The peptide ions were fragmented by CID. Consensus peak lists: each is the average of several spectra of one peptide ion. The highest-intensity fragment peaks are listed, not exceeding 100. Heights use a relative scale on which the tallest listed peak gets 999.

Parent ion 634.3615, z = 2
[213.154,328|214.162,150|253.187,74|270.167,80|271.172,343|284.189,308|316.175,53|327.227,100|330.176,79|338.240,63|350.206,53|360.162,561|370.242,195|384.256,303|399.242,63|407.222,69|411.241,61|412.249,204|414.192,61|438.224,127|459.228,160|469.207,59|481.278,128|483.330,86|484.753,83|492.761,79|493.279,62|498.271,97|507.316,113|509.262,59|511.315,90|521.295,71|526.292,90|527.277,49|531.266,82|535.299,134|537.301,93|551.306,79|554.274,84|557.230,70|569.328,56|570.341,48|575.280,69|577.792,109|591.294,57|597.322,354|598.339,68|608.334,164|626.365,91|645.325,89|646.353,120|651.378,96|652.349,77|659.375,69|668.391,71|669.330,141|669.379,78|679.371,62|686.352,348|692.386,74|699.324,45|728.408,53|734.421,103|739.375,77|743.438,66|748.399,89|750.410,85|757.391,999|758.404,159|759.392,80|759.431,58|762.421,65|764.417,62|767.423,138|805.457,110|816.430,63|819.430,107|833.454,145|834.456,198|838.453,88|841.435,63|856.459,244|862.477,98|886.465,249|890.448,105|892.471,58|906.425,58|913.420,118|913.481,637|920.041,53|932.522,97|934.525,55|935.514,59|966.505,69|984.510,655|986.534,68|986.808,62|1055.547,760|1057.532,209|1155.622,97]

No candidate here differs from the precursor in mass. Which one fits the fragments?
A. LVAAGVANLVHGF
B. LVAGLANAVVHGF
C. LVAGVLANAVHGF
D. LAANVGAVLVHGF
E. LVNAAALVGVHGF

Chosen: A (LVAAGVANLVHGF). b and y ion matches: 13 for A, 7 for B, 7 for C, 4 for D and 5 for E.

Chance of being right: 99%
Peak assignments: y7+ (757.391), y11+ (1055.547), y10+ (984.510), y9+ (913.481), y3+ (360.162), y6+ (686.352), b2+ (213.154), b3+ (284.189), a5+ (384.256), y8+ (856.459), b5+ (412.249), y4+ (459.228), y7+ M+1 (758.404), y6-NH3+ (669.330), b6+ (511.315), y10++ (492.761), b8-NH3+ (679.371)